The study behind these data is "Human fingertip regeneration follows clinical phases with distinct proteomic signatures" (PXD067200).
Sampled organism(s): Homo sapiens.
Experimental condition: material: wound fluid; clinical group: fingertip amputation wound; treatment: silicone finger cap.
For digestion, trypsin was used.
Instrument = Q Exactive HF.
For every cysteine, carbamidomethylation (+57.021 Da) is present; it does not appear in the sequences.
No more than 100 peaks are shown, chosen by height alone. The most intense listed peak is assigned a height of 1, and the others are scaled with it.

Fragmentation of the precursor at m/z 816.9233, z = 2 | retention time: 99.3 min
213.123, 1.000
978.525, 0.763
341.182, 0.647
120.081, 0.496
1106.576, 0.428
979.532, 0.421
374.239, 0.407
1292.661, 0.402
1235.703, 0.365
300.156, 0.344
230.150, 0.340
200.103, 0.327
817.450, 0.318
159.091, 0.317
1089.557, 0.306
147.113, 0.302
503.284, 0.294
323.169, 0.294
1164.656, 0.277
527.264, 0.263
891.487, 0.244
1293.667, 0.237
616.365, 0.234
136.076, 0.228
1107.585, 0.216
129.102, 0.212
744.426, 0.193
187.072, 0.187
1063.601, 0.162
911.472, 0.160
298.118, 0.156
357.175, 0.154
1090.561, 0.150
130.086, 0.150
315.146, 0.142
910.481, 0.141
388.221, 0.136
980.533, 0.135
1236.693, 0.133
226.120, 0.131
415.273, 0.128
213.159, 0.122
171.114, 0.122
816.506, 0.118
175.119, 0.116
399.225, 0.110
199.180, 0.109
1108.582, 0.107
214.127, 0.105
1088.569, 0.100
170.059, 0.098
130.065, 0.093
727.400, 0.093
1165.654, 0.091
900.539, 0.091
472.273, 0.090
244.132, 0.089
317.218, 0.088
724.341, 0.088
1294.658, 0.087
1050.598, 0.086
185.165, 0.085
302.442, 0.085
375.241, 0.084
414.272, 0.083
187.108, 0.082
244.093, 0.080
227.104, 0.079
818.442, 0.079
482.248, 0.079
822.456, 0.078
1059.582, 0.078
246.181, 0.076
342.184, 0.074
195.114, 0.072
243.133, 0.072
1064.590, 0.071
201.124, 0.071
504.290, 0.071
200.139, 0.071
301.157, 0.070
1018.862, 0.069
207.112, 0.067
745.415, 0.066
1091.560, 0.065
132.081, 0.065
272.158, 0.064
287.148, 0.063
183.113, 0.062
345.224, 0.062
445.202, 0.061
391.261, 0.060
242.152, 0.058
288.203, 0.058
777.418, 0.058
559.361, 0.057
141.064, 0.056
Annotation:
147.113  y1+ +K
317.218  y3+ +GL
374.239  y4+ +G
503.284  y5+ +E
616.365  y6+ +L
744.426  y7+ +Q
891.487  y8+ +F
978.525  y9+ +S
1106.576  y10+ +Q
1292.661  y11+ +W
213.123  b2+ +(+27.99)-IA
341.182  b3+ +Q
527.264  b4+ +W
129.102  y1-H2O+
130.086  y1-NH3+
727.400  y7-NH3+
1088.569  y10-H2O+
1089.557  y10-NH3+
195.114  b2-H2O+
323.169  b3-H2O+
724.341  b6-H2O+
171.114  int GL
187.072  int EG
200.103  int AQ
242.152  int QL
243.133  int LE
244.093  int EGG
287.148  int QW-CO
300.156  int LEG
315.146  int QW
357.175  int LEGG
120.081  F immonium
159.091  W immonium
214.127  b2+ isotope
301.157  int LEG isotope
342.184  b3+ isotope
375.241  y4+ isotope
504.290  y5+ isotope
979.532  y9+ isotope
980.533  y9+ 2nd isotope
1090.561  y10-NH3+ isotope
1091.560  y10-NH3+ 2nd isotope
1107.585  y10+ isotope
1108.582  y10+ 2nd isotope
1293.667  y11+ isotope
ID: (+27.99)-IAQWQSFQLEGGLK (fairly high)
Mods: formylation on the N-terminus | Calculated mass: 1631.8308 Da | Bonds covered: 11 of 13 | Taxon: Homo sapiens | Residues whose order the peaks leave open: I1-A2, G12-L13